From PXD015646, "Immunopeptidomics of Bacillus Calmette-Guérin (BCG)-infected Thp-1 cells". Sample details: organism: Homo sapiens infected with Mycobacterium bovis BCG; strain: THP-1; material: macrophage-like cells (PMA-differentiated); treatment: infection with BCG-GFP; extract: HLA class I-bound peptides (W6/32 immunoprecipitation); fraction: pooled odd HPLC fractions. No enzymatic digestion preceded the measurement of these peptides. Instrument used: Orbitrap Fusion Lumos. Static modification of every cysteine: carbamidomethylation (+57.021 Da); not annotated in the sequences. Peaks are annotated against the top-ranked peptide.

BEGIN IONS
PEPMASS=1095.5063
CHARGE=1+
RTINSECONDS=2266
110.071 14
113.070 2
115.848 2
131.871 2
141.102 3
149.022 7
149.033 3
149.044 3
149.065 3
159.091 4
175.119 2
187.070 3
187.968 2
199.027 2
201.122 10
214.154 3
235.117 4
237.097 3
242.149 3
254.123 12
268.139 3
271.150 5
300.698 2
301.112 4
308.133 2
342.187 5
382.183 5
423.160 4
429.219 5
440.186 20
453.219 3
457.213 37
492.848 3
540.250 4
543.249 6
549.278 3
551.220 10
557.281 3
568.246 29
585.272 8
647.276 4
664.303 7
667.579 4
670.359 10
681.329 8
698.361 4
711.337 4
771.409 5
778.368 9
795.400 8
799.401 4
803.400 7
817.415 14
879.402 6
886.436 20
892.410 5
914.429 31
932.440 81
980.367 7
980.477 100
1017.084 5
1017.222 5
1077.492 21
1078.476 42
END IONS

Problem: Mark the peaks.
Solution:
* 795.40 = y6
* 980.48 = y8 +AN
* 187.07 = b2 +DA
* 301.11 = b3 +N
* 457.21 = b4 +R
* 585.27 = b5 +Q
* 698.36 = b6 +I
* 914.43 = b8 +SE
* 778.37 = y6-17
* 892.41 = y7-17
* 440.19 = b4-17
* 568.25 = b5-17
* 681.33 = b6-17
* 429.22 = a4
* 557.28 = a5
* 670.36 = a6
* 886.44 = a8
* 1077.49 = parent-18
* 1078.48 = parent-17
* 201.12 = internal IS
* 214.15 = internal QI-28
* 242.15 = internal QI
* 271.15 = internal NR
* 342.19 = internal ANR

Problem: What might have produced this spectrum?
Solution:
1. DANRQISEY (confident)